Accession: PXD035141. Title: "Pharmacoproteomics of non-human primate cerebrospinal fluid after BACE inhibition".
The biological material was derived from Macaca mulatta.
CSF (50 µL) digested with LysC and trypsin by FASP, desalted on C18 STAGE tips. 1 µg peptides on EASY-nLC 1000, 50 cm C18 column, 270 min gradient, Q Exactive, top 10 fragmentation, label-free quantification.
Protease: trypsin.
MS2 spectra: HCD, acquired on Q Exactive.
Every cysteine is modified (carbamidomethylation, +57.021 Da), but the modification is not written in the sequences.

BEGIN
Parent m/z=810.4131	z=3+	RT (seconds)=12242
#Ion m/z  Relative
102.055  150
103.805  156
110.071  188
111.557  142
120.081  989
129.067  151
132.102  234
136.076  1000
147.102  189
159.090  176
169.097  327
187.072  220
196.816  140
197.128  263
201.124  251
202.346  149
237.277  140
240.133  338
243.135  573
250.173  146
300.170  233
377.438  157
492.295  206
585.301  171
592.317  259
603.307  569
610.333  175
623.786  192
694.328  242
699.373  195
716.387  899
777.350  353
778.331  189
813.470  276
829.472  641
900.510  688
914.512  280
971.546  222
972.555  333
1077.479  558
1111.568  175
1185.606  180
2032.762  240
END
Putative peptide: SLTEEM[+15.9949]ALGEPAAAAAALLRGEEI [90%]
Modified residues: oxidation on M6; Theoretical neutral mass: 2428.2156 Da; Precursor error: +0.8 ppm; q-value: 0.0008; Residues whose order the peaks leave open: S1-L2, T3-A7, L8-E10, P11-A15, R20-E23
Interpreted peaks: 132.10 y1, 603.31 y5, 716.39 y6, 829.47 y7, 900.51 y8, 971.55 y9, 201.12 b2, 778.33 b7, 1077.48 b10, 243.14 y2-H2O, 585.30 y5-H2O, 699.37 y6-NH3, 240.13 int PAA, 102.06 imm(E)